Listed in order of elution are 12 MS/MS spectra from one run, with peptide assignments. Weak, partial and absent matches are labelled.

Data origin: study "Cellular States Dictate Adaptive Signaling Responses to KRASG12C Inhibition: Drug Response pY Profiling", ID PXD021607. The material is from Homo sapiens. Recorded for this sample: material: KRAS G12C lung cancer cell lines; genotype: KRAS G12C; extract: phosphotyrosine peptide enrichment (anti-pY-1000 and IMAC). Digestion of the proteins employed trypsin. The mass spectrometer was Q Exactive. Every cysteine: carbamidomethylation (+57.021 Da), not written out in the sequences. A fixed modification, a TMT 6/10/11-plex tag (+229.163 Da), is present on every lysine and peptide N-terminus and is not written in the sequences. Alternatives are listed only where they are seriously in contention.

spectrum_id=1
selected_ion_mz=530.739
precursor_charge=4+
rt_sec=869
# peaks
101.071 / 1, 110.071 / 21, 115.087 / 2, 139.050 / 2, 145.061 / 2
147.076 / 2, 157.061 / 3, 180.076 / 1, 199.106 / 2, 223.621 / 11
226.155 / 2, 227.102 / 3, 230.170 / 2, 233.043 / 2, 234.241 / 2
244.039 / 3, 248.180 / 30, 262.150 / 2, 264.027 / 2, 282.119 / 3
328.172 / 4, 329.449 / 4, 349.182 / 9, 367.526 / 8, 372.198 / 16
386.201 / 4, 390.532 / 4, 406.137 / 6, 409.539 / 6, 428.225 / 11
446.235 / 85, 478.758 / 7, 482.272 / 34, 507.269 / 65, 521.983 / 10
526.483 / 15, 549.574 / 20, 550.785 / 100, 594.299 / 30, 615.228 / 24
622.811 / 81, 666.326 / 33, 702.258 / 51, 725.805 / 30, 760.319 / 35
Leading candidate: NRTY[Phospho]SSSGSSGGSHPSSR 25%
Peak labels: 446.235: y4 | 760.319: b13-H2O++ | 725.805: b12++ | 110.071: Imm-H | 526.483: precursor-NH3++++ | 428.225: y4-H2O | 223.621: y4++ | 349.182: y3 | 282.119: internal GSH | 230.170: cleaved tag | 262.150: y2

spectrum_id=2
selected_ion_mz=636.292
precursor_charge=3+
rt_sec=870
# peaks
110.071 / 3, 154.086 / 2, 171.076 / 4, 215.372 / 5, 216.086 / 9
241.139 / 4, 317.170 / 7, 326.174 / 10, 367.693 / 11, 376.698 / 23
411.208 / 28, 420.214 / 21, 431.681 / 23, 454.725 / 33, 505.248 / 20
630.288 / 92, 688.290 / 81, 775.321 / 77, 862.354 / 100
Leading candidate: unidentified

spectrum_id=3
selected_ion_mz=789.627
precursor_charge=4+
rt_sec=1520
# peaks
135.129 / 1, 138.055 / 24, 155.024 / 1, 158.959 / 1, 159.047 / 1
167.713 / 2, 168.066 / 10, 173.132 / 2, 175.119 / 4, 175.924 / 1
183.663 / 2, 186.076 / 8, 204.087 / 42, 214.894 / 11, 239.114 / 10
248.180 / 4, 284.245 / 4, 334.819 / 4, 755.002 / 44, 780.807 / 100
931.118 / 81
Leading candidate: no reliable match

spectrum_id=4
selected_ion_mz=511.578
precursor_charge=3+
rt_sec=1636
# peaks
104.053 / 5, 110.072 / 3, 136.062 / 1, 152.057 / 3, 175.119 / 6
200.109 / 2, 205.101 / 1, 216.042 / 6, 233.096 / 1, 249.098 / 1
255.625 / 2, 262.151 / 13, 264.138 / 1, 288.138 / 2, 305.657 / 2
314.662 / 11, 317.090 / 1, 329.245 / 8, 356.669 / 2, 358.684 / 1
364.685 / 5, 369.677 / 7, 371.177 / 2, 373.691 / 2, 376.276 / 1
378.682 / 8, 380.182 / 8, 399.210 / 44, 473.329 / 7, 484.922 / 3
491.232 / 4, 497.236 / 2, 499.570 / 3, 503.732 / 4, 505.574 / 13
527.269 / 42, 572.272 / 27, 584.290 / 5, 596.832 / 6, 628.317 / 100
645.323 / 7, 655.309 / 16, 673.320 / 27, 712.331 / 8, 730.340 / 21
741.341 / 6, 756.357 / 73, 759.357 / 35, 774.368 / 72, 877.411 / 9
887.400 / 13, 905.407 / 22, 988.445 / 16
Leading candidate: VY[Phospho]TTMTQHSR 90%; else Y[Phospho]VTTMTQHSR 10%
The order of two neighbouring residues is in doubt.
Peak labels, assuming the first: 628.317: y5 | 756.357: b4-H2O | 774.368: b4 | 399.210: y3 | 527.269: y4 | 759.357: y6 | 673.320: b3 | 572.272: b2 | 905.407: b5 | 655.309: b3-H2O | 988.445: b6-H2O | 505.574: precursor-H2O+++ | 887.400: b5-H2O | 262.151: y2 | 314.662: y5++ | 877.411: a5 | 380.182: y6++ | 645.323: a3 | 175.119: y1 | 741.341: y6-H2O | 216.042: Imm-Y(ph) | 104.053: Imm-M | 110.072: Imm-H | 200.109: y3++ | 255.625: y4-NH3++ | 371.177: y6-H2O++ | 305.657: y5-H2O++ | 233.096: internal TM | 205.101: internal TM-CO | 264.138: y4++

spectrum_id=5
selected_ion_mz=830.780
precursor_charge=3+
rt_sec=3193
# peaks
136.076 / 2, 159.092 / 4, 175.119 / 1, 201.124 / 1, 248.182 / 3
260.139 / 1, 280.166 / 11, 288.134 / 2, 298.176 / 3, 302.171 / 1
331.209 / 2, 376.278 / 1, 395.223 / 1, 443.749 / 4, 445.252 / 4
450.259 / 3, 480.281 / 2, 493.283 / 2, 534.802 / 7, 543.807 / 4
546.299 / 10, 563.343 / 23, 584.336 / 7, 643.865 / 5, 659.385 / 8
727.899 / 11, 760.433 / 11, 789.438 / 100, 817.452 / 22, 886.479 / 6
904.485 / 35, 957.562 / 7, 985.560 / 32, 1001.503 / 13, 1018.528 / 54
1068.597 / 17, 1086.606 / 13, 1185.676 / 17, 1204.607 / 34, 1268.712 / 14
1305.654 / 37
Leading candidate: GYLPEPVTVTWNSGTLTNGVR 99%
Peak labels: 789.438: b5 | 1018.528: y10 | 1305.654: y12 | 904.485: y9 | 1204.607: y11 | 985.560: b7 | 563.343: b3 | 817.452: y8 | 1068.597: b8-H2O | 1185.676: b9 | 1268.712: b10-H2O | 1086.606: b8 | 1001.503: y10-NH3 | 760.433: y7 | 280.166: internal PVT-H2O | 546.299: y5 | 659.385: y6 | 957.562: a7 | 886.479: b6 | 445.252: y4 | 159.092: Imm-W | 298.176: internal PVT | 450.259: b2 | 331.209: y3 | 288.134: internal TW | 136.076: Imm-Y | 175.119: y1 | 201.124: internal VT | 302.171: internal TVT | 260.139: internal TW-CO

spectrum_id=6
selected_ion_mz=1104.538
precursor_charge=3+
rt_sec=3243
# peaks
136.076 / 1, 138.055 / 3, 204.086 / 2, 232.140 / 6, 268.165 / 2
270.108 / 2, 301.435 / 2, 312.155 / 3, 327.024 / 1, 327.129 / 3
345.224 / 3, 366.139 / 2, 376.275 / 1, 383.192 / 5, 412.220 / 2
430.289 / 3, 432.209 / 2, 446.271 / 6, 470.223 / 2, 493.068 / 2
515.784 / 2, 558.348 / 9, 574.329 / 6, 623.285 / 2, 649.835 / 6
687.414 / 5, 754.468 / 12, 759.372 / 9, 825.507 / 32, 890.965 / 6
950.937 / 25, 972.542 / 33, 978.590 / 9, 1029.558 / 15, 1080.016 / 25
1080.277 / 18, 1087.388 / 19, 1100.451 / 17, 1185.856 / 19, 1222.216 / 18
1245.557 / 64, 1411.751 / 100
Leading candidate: TVQPVAM[Oxidation]GPDGLPVDASSVSNNY[Phospho]IQTLGR 85%
Peak labels: 1411.751: b12 | 1245.557: y10 | 972.542: b7 | 825.507: b6 | 950.937: y17++ | 1029.558: b8 | 754.468: b5 | 558.348: b3 | 574.329: y5 | 232.140: y2 | 446.271: y4 | 687.414: y6 | 383.192: internal PDGL | 312.155: internal PVD | 430.289: b2 | 327.129: internal GPDG | 345.224: y3 | 470.223: internal PVDAS | 623.285: y10++ | 270.108: internal GPD | 268.165: internal PVA | 136.076: Imm-Y

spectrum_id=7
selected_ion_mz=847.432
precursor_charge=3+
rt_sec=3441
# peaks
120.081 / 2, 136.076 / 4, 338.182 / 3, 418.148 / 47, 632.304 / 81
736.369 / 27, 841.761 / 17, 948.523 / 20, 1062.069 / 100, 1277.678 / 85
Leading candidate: MGFGNLVTLDFPKEDY[Phospho]R 90%
Peak labels: 1062.069: b15++ | 1277.678: b10 | 632.304: y7++ | 418.148: y2 | 736.369: b5 | 948.523: b7 | 841.761: precursor-NH3+++ | 136.076: Imm-Y | 120.081: Imm-F

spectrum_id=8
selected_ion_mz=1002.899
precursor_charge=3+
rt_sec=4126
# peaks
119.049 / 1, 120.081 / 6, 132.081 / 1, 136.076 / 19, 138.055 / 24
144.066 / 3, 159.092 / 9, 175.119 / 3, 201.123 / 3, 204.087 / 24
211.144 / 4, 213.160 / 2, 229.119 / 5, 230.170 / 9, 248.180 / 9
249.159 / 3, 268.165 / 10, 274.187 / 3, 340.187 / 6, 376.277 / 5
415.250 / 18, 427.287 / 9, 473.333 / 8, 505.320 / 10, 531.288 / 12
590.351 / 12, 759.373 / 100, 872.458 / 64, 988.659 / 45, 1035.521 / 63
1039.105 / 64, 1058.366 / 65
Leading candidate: not identified

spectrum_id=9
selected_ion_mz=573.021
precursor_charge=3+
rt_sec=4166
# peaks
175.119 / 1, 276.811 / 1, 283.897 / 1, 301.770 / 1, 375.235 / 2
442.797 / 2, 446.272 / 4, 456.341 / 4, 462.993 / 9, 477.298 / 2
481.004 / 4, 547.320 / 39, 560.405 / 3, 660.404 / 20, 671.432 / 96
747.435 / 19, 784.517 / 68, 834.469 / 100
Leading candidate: LISQIVSSITASLR 99%
Peak labels: 834.469: y8 | 671.432: b4 | 784.517: b5 | 547.320: y5 | 660.404: y6 | 747.435: y7 | 456.341: b2 | 446.272: y4 | 375.235: y3 | 175.119: y1

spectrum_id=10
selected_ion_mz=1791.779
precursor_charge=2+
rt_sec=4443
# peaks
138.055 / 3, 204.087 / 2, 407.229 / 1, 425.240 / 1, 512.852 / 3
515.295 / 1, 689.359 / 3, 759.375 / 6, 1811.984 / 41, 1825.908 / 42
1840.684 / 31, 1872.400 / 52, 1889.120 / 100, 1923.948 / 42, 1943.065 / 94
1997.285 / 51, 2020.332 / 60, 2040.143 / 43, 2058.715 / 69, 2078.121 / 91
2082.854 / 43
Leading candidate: not identified

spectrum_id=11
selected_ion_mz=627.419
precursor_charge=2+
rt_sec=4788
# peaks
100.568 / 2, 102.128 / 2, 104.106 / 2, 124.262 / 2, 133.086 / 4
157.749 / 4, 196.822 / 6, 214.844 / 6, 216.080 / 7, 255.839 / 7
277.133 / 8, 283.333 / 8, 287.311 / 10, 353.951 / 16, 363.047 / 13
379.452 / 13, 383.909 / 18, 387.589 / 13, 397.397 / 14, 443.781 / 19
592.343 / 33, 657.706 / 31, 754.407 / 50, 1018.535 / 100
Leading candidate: unknown

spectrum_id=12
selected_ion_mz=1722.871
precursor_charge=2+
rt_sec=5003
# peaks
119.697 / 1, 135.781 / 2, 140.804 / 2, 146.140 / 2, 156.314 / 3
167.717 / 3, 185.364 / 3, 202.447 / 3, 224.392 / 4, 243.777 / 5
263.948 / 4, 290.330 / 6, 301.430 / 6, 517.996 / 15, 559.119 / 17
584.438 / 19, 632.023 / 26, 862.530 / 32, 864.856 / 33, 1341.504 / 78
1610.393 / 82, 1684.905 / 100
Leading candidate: no reliable match